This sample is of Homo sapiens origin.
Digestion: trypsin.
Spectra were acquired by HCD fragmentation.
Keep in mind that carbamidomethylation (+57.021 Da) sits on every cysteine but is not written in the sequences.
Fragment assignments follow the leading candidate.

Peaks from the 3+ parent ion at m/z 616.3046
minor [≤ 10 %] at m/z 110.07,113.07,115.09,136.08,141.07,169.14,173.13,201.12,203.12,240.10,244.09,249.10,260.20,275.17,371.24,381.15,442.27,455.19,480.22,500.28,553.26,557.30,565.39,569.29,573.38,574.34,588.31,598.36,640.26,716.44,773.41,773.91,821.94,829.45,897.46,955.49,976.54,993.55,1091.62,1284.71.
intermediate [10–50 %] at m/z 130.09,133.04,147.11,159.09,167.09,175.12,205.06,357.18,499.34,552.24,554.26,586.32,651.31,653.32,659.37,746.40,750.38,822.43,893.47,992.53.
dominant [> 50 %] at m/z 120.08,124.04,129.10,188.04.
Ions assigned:
* 120.08 = immonium F
* 129.10 = y1-H2O
* 130.09 = y1-NH3
* 133.04 = immonium C(cam)
* 141.07 = b2-CH4SO
* 147.11 = y1
* 205.06 = b2
* 244.09 = internal GGE
* 455.19 = internal PGGGGE
* 499.34 = y4
* 659.37 = y5
* 746.40 = y6
* 893.47 = y7
* 992.53 = y8
Best candidate: GM[+15.9949]PPGGGGEVVFSCPVRK (0.90)
Chemical formula: C79H127N23O24S2 | Monoisotopic mass: 1845.8866 Da | Precursor error: +2.9 ppm | Protein's organism: Homo sapiens | Residues the ladder does not order: G1-M2, P3-V10, P15-R17